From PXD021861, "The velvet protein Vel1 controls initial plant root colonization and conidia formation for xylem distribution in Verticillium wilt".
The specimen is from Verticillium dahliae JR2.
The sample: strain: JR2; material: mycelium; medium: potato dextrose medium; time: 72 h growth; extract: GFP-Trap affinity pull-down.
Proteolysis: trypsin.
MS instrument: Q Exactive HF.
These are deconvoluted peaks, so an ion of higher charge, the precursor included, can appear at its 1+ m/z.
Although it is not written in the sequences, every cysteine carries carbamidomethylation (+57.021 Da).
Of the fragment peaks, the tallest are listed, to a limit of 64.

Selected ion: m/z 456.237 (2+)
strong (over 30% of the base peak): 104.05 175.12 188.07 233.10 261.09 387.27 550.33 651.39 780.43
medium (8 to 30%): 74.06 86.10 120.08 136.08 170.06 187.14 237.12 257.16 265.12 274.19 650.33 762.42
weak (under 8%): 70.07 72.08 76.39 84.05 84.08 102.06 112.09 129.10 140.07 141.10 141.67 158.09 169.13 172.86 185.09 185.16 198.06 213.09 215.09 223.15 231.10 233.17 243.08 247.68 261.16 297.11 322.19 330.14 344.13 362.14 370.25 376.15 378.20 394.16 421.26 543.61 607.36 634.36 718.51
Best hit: METYLVR - very strong, 99%
Modified residues: none | Formula: C40H66N10O12S | Share of listed intensity explained: 77% | Cleavages seen: 6 of 6 | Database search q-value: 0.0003 | Measured neutral mass: 910.459 Da
Annotated peaks:
mz,ion
72.08,immonium V
74.06,immonium T
84.05,immonium E-H2O
86.10,immonium L/I
102.06,immonium E
104.05,immonium M
112.09,immonium R-NH3
136.08,immonium Y
158.09,y1-NH3
175.12,y1
233.10,a2
237.12,internal-TY-CO
243.08,b2-H2O
257.16,y2-NH3
261.09,b2
265.12,internal-TY
274.19,y2
344.13,b3-H2O
362.14,b3
370.25,y3-NH3
376.15,internal-ETY-H2O
387.27,y3
394.16,internal-ETY
550.33,y4
634.36,y5-NH3
651.39,y5
762.42,y6-H2O
780.43,y6